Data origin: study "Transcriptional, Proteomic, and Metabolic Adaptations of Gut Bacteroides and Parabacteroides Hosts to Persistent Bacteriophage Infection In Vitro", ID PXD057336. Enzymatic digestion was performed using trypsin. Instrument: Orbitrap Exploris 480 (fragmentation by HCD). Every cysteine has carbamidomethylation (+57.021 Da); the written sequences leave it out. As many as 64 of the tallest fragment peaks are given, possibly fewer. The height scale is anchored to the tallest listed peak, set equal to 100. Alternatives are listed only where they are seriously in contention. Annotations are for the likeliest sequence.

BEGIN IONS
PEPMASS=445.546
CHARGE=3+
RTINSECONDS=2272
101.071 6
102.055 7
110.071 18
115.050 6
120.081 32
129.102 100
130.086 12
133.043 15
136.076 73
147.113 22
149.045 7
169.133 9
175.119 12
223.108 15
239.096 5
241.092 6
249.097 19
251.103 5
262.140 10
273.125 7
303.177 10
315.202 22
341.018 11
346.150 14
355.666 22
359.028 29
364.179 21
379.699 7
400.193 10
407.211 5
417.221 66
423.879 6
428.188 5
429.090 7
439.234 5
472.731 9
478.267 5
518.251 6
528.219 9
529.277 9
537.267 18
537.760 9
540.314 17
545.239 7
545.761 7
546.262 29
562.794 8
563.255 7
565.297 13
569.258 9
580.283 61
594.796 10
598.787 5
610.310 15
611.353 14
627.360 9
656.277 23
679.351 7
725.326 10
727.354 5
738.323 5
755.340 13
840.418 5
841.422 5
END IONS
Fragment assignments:
y1: 175.119
y2: 303.177
y3: 417.221
y4: 580.283
y5: 679.351
b2: 115.050
b5: 528.219
b6: 656.277
b7: 755.340
y3-17: 400.193
y4-17: 563.255
b7-17: 738.323
a7: 727.354
Imm-Q: 101.071
Imm-E: 102.055
Imm-H: 110.071
Imm-F: 120.081
Imm-Y: 136.076
Match: GGFHEQVYNQR
Match confidence: 0.99
Other contenders: none in contention
PTMs: none
Chemical formula: C58H83N19O18
Calculated mass: 1333.6163 Da
Backbone bonds with an ion: 7 of 10
Observed mass: 1333.616 Da
Order not shown by the fragments: F3-E5
Apparently also in the isolation window: KPGSIGACSYPAK/3 at m/z 445.90, with y1 147.113, y3 315.202, y4 478.267, b6 540.314, y5 565.297, b7 611.353, y6 725.326